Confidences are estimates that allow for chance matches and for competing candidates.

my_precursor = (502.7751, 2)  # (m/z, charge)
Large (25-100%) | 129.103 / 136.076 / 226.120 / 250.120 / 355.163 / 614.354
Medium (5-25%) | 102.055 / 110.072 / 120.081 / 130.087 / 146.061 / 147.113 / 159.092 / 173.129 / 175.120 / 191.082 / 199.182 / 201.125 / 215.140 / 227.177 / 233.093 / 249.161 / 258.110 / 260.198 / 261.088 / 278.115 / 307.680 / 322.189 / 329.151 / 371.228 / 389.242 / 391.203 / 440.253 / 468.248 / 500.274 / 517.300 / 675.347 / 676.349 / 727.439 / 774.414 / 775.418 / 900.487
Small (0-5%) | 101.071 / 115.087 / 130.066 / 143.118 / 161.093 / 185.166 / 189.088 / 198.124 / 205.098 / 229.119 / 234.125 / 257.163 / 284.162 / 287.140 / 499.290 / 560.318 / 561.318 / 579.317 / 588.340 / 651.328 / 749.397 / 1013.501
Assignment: NYLPQELK - 0.99
Formula: C46H73N11O14
Theoretical neutral mass: 1003.5338 Da
Explained intensity: 64%
Bonds covered: 6 of 7
Order not shown by the fragments: N1-Y2
Fragment annotation: 101.071: immonium Q; 102.055: immonium E; 129.103: y1-H2O; 130.087: y1-NH3; 136.076: immonium Y; 147.113: y1; 198.124: internal PQ-CO; 226.120: internal PQ; 250.120: a2; 258.110: internal QE; 260.198: y2; 261.088: b2-NH3; 278.115: b2; 307.680: y5^2; 355.163: internal PQE; 371.228: y3-H2O; 389.242: y3; 391.203: b3; 468.248: internal LPQE; 499.290: y4-H2O; 500.274: y4-NH3; 517.300: y4; 614.354: y5; 727.439: y6

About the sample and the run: Sample conditions: organism: human gut metagenome; material: feces; clinical group: healthy. For digestion, trypsin was used. Instrument = orbitrap; fragmentation = HCD.